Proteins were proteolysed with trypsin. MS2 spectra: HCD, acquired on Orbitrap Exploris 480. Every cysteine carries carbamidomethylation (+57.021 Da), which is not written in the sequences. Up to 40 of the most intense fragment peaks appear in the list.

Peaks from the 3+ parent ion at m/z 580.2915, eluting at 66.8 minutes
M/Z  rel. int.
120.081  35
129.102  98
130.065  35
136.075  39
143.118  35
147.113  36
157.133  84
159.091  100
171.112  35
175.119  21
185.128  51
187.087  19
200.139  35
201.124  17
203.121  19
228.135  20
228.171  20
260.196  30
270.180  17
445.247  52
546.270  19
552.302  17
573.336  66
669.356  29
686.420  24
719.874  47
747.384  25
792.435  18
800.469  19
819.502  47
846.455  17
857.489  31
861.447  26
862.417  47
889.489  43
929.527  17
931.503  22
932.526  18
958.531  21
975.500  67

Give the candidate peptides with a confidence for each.
GGWTSFKEETIQDLK
Estimated confidence: 99%
Other contenders: n/a

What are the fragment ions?
120.081 = immonium F | 129.102 = y1-H2O+ | 147.113 = y1+ | 159.091 = immonium W | 260.196 = y2+ | 552.302 = y9++ | 669.356 = y11++ | 719.874 = y12++ | 846.455 = y7+ | 975.500 = y8+
Looks chimeric with: SDTGNIGDILR (2+), giving 175.119 = y1+ | 573.336 = y5+ | 686.420 = y6+ | 857.489 = y8+ | 958.531 = y9+